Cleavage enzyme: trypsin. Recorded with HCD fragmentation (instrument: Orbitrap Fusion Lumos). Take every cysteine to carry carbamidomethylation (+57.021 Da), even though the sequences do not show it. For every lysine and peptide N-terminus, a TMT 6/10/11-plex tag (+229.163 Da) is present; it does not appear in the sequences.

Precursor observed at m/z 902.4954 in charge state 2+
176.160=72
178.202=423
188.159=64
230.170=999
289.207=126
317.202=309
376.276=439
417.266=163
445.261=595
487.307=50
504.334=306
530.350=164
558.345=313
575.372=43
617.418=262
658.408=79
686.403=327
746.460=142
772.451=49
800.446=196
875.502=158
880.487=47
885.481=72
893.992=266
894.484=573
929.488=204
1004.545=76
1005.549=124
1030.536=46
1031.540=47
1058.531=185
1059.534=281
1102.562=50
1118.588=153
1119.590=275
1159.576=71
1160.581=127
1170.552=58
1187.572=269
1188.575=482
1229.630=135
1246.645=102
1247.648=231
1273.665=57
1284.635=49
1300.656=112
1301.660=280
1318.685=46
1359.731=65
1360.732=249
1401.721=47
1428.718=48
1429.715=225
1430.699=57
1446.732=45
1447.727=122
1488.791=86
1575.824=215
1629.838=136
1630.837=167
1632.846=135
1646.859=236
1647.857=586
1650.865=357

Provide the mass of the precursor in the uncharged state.
M = (m/z − 1.00728) × 2 = 1802.976 Da.

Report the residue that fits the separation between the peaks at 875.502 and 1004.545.
Peak-to-peak difference 129.043; matches glutamate (E), residue mass 129.043.

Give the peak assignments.
230.170 → cleaved tag
289.207 → a1
317.202 → b1
376.276 → y1
417.266 → a2
445.261 → b2
487.307 → y2-NH3
504.334 → y2
530.350 → a3
558.345 → b3
617.418 → y3
658.408 → a4
686.403 → b4
746.460 → y4
772.451 → a5
800.446 → b5
875.502 → y5
929.488 → b6
1004.545 → y6
1030.536 → a7
1031.540 → a7 M+1
1058.531 → b7
1118.588 → y7
1159.576 → a8
1170.552 → b8-NH3
1187.572 → b8
1229.630 → y8-NH3
1246.645 → y8
1300.656 → b9
1359.731 → y9
1428.718 → b10

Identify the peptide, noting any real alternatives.
SQLQNEEELQK [99%]

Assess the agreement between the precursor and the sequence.
Compared with the calculated m/z (902.4963), the error amounts to -1.0 ppm.

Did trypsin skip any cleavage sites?
Zero missed sites.

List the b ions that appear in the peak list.
b1, b2, b3, b4, b5, b6, b7, b8, b9 and b10.